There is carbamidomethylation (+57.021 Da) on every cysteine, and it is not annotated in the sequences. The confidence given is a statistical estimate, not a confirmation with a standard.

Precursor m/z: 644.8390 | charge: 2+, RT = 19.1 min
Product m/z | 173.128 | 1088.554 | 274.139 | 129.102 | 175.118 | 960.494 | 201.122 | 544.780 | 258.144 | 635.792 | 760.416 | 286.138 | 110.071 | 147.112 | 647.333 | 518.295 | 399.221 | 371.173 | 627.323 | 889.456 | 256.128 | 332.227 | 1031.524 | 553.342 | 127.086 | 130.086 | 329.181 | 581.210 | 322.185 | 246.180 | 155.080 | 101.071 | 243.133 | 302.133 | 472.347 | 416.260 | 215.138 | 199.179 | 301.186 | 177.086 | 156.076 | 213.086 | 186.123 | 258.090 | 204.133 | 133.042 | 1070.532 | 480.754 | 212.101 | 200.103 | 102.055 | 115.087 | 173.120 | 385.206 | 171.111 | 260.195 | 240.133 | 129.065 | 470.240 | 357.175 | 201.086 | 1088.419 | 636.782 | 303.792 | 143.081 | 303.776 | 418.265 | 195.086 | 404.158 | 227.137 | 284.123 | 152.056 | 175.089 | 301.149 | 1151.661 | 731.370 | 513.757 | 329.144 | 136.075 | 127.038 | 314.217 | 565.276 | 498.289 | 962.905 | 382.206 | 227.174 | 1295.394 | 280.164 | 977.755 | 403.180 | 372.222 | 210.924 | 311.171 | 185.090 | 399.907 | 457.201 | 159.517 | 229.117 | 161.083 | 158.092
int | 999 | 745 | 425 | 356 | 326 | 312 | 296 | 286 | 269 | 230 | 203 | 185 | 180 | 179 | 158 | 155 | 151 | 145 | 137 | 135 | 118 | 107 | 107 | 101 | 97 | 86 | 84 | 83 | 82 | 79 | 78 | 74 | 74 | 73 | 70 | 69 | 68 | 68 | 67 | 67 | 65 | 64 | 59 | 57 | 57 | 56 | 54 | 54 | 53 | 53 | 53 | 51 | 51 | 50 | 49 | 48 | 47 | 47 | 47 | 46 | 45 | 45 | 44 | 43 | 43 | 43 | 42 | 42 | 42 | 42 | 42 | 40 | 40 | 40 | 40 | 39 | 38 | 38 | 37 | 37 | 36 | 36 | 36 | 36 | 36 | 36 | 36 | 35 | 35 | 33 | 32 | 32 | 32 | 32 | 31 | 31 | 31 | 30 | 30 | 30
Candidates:
  SIGAAELEGEKGK (99%)
Modified residues: none; Chemical formula: C54H93N15O21; Bond coverage: 10 of 12; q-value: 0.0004; Protein match: GRIP and coiled-coil domain-containing protein 2-like (LOC116301995, A0A6P8IJG5); Protein positions: 374-386; Neutral mass: 1287.663 Da; Stretches of unproven order: S1-I2, G9-E10
Peak identities: int(GA-CO) 101.071, immonium E 102.055, int(AA-CO) 115.087, int(GA) 129.065, y1-H2O+ 129.102, y1-NH3+ 130.086, int(AA) 143.081, y1+ 147.112, int(IG) 171.111, a2+ 173.128, y2-H2O+ 186.123, int(GAA) 200.103, int(AE) 201.086, b2+ 201.122, y2+ 204.133, int(EL-CO) 215.138, b3-H2O+ 240.133, int(EL) 243.133, b3+ 258.144, a4+ 301.186, b4-H2O+ 311.171, y3-H2O+ 314.217, int(GAAE) 329.144, b4+ 329.181, y3+ 332.227, b5-H2O+ 382.206, int(AAEL) 385.206, y9++ 480.754, y5+ 518.295, y11++ 544.780, y6+ 647.333, y7+ 760.416, y8+ 889.456, y9+ 960.494, y10+ 1031.524, y11+ 1088.554

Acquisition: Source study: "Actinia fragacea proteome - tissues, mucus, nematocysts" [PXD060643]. The sample derives from Actinia fragacea. Sample details: extract: SDT buffer protein extract, trypsin digest. Peptides were generated by digestion with trypsin. Instrument = Q Exactive HF; fragmentation = HCD.